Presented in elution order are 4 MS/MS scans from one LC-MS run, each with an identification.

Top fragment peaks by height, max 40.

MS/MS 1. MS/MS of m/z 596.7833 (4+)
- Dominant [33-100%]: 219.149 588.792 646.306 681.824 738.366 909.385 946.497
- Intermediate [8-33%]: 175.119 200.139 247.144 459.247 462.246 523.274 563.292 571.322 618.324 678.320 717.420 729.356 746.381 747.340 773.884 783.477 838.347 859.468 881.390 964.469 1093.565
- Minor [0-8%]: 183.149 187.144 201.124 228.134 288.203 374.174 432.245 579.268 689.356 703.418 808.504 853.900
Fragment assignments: y1 +R (175.12), y8(2+) (523.27), y9(2+) +M (588.79), y10(2+) +N(deam) (646.31), y11(2+) +A (681.82), y12(2+) +L (738.37), y13(2+) +A (773.88), y14(2+) +C(cam) (853.90), b4 (462.25), b5 +T (563.29), b6 +D (678.32), b7 +C(cam) (838.35), b8 +A (909.39), y12-18(2+) (729.36), a8 (881.39)
Interpretation: RGTFTDC(cam)ALAN(deam)MTEQIRQDR (secure, 98%)
Error: +1.3 ppm
Observed mass: 2383.104 Da

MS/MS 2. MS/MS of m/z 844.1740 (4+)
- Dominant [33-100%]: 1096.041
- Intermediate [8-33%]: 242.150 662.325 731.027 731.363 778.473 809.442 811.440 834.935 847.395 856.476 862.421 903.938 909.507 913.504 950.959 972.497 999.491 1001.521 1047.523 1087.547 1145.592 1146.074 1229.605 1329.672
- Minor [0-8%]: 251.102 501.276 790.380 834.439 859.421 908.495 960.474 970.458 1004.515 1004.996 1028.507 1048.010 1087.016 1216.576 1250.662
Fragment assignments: y9 (862.42), y10 +H (999.49), y16(2+) (847.40), y17(2+) +L (903.94), y18(2+) +I (960.47), y20(2+) +SS (1047.52), y21(2+) +P (1096.04), y21(3+) (731.03), y22(2+) +V (1145.59), b2 +SY (251.10), y21-18(2+) (1087.02), y21(3+) iso1 (731.36)
Interpretation: SYTFELLTQVPSSILDLVDDHHGSTGGQTVR isolated at M+1 (probable, 90%)
Observed mass: 3372.667 Da (M+1 peak)

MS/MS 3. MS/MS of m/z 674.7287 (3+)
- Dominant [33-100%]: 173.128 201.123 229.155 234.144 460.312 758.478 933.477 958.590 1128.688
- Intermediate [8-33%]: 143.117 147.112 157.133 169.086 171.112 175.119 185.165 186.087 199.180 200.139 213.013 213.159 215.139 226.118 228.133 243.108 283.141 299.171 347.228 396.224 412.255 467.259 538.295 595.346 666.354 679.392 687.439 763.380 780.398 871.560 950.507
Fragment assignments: y1 +K (147.11), y2 +S (234.14), y3 +L (347.23), y4 +L (460.31), y6 +NL (687.44), y7 +A (758.48), y8 +L (871.56), y9 +S (958.59), y11 +GI (1128.69), b3 +GPQ (283.14), b4 +L (396.22), b5 +A (467.26), b6 +A (538.30), b7 +Q (666.35), b8 +N (780.40), b10 +LG (950.51), b8-17 (763.38), b10-17 (933.48), LG-28 internal (143.12), LG internal (171.11), IS-28 internal (173.13), AN internal (186.09), NL-28 internal (200.14), IS internal (201.12), PQ internal (226.12), NL internal (228.13), QN internal (243.11), LAN internal (299.17), LANL internal (412.26)
Interpretation: GPQLAAQNLGISLANLLLSK isolated at M+1 (probable, 90%)
Observed mass: 2021.164 Da (M+1 peak)

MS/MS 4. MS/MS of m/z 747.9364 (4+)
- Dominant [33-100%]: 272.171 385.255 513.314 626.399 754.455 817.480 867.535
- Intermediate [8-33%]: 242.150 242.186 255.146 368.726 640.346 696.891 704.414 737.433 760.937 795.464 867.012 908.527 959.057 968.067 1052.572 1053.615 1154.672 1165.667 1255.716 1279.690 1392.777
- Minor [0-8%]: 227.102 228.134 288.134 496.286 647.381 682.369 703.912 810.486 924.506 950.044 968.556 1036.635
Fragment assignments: y2 +PR (272.17), y3 +I (385.26), y4 +Q (513.31), y5 +L (626.40), y6 +Q (754.46), y7 +L (867.54), y8 +W (1053.62), y9 +T (1154.67), y10 +T (1255.72), b2 +LK (242.19), b9 (1036.64), b11(2+) +EQ (647.38), b12(2+) +L (703.91), b13(2+) +N (760.94), b14(2+) +L (817.48), b15(2+) +V (867.01), b17(2+) +TT (968.07), y2-17 (255.15), y4-17 (496.29), y6-17 (737.43), b16-18(2+) (908.53), b17-18(2+) (959.06), PE internal (227.10), LN internal (228.13), QL internal (242.15), TW internal (288.13), b12(2+) iso1 (704.41)
Interpretation: LKPEIKDVIEQLNLVTTWLQLQIPR isolated at M+1 (probable, 90%)
Observed mass: 2987.716 Da (M+1 peak)

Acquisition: Sample from Homo sapiens. Sample details: material: lung tissue; clinical group: adjacent non-malignant lung tissue; method: nanoLC-MS/MS, Q Exactive Plus, data-dependent, label-free. Digest: trypsin. These are HCD spectra.